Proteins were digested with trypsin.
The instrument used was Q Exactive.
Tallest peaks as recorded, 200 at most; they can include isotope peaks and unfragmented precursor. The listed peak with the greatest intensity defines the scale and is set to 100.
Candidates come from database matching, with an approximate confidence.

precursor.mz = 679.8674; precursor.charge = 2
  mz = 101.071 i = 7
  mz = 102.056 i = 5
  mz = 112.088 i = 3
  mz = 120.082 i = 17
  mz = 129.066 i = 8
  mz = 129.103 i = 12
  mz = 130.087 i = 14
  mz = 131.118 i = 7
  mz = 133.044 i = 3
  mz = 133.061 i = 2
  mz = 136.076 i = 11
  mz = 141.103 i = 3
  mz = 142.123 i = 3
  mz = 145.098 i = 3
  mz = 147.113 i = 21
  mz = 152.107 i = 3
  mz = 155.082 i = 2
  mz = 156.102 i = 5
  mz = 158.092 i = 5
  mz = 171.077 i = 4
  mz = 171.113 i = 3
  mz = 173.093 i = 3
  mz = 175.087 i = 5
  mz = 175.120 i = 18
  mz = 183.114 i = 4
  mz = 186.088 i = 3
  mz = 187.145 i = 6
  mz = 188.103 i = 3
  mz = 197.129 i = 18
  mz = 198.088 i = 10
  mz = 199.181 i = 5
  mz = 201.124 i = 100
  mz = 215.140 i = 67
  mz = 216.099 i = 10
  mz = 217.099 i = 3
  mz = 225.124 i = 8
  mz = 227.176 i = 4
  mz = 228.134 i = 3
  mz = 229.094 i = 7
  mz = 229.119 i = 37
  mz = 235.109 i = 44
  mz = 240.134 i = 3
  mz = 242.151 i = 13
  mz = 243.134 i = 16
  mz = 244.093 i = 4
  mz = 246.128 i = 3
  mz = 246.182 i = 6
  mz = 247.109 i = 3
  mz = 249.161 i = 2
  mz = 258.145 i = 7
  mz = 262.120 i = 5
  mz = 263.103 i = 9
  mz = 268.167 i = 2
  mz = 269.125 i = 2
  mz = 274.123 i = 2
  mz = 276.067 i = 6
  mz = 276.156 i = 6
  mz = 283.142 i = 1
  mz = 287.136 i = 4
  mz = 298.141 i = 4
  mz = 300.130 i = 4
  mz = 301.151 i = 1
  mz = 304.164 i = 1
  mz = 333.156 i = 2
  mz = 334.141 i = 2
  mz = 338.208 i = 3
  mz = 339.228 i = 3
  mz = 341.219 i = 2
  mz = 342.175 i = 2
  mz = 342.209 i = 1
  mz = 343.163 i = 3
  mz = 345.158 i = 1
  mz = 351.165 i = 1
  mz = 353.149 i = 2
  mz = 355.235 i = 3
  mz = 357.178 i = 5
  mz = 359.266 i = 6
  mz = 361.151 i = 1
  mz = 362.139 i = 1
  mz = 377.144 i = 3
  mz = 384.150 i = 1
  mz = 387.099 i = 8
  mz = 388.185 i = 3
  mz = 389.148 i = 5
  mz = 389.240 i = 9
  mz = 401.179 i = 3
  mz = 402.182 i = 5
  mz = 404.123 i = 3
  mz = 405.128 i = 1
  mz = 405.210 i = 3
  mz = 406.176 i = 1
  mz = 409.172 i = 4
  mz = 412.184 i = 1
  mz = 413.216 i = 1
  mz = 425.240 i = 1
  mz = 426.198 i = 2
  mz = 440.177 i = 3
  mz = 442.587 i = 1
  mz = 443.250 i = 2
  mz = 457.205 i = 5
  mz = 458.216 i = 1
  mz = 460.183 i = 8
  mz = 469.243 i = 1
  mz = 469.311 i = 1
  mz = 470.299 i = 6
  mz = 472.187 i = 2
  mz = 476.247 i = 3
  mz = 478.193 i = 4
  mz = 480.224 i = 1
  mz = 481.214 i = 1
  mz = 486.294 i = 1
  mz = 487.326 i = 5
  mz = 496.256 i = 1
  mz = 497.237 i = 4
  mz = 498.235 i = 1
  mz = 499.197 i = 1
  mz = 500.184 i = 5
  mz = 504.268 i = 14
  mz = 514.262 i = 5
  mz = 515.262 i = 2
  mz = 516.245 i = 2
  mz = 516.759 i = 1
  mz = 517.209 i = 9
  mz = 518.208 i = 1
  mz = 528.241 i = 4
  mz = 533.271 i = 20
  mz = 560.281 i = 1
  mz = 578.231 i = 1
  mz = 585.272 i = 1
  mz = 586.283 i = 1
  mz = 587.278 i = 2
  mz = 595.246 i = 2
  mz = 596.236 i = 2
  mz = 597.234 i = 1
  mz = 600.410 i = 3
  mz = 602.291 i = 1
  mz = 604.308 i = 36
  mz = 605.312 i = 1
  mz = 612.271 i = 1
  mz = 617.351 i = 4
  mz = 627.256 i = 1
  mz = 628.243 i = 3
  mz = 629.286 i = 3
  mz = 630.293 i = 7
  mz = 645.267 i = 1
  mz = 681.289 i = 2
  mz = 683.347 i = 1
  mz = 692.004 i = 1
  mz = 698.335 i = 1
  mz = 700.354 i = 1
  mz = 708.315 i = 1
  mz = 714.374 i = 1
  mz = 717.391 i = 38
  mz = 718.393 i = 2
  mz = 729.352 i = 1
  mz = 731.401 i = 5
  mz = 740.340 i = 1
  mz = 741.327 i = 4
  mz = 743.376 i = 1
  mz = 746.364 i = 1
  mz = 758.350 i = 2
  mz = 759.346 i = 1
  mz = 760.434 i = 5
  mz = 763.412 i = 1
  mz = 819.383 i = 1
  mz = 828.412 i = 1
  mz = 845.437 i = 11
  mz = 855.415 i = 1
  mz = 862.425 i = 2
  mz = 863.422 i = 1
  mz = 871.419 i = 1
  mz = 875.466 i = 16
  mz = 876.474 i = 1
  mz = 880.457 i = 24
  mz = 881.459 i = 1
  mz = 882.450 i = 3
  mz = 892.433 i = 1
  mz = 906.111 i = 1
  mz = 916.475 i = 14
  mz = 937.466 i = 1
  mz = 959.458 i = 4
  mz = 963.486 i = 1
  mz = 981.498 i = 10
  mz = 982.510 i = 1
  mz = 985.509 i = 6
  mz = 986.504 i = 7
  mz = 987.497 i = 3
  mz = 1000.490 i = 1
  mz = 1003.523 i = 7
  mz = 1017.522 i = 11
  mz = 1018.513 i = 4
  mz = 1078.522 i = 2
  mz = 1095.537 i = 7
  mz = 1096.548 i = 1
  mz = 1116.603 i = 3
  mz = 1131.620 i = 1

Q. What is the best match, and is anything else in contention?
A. EILQDC(cam)IQLVK
P(correct): 0.90

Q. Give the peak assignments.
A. 101.07 is immonium Q, 102.06 is a1+, 129.10 is y1-H2O+, 130.09 is y1-NH3+, 133.04 is immonium C(cam), 147.11 is y1+, 215.14 is a2+, 225.12 is b2-H2O+, 243.13 is b2+, 246.18 is y2+, 338.21 is b3-H2O+, 341.22 is internal-QLV, 355.24 is internal-ILQ, 357.18 is internal-LQD, 359.27 is y3+, 389.15 is internal-DC(cam)I, 402.18 is internal-C(cam)IQ, 404.12 is internal-QDC(cam), 405.13 is internal-QDC(cam) M+1, 469.31 is y4-H2O+, 470.30 is y4-NH3+, 487.33 is y4+, 515.26 is internal-C(cam)IQL, 517.21 is internal-LQDC(cam), 518.21 is internal-LQDC(cam) M+1, 600.41 is y5+, 741.33 is b6-H2O+, 760.43 is y6+, 875.47 is y7+, 876.47 is y7+ M+1, 985.51 is y8-H2O+, 986.50 is y8-NH3+, 1000.49 is b8+, 1003.52 is y8+, 1095.54 is b9-H2O+, 1096.55 is b9-H2O+ M+1, 1116.60 is y9+